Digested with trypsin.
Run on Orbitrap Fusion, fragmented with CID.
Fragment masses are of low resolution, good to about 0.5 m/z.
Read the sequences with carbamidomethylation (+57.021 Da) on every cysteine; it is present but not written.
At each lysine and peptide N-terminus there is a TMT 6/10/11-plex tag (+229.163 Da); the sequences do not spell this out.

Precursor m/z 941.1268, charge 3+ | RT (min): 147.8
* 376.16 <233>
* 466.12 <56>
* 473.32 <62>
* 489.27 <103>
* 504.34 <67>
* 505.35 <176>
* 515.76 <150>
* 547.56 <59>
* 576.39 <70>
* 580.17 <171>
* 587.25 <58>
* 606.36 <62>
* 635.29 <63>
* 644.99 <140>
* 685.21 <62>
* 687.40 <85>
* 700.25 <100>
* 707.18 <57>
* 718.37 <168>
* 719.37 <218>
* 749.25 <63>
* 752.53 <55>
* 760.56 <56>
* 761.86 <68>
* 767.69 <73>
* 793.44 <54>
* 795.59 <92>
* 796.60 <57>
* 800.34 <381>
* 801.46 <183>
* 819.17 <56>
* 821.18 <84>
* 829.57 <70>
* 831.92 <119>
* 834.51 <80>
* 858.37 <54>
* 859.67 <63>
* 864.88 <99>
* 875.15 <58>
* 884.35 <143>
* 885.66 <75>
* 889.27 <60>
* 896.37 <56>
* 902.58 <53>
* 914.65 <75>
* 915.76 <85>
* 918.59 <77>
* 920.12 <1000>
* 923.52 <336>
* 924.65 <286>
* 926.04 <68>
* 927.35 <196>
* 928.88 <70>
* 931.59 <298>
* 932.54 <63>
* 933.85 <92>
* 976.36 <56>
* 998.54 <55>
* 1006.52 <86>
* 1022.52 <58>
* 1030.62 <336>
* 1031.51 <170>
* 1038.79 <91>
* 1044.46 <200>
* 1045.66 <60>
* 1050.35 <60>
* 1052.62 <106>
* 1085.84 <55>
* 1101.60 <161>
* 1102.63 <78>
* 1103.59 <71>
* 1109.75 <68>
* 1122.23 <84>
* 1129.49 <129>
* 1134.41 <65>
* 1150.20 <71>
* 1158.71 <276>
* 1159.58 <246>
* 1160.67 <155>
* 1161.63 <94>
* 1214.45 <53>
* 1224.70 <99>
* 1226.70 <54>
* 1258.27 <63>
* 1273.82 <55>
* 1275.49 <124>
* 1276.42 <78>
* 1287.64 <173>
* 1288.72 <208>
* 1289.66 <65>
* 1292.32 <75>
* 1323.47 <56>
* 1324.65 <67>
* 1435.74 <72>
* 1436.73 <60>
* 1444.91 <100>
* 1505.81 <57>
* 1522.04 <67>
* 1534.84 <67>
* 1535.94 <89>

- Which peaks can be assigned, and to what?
  606.36,y(4)
687.40,b(4)
719.37,y(5)
800.34,b(5)
801.46,b(5) isotope
831.92,y(14)²⁺
834.51,y(6)
896.37,y(15)²⁺
931.59,b(6)
932.54,b(6) isotope
1030.62,b(7)
1031.51,b(7) isotope
1044.46,y(8)
1101.60,y(9)
1102.63,y(9) isotope
1158.71,y(10)
1287.64,y(11)
1288.72,b(9)
1289.66,b(9) isotope
1435.74,b(10)
1436.73,b(10) isotope
1534.84,b(11)

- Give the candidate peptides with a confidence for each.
    DVENIMVEEFVEGGPLDLFM[Oxidation]HR, secure, 99%

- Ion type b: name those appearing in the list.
  b4, b5, b6, b7, b9, b10 and b11.

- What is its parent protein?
  Tyrosine-protein kinase JAK1 (JAK1, P23458), residues 660 to 681.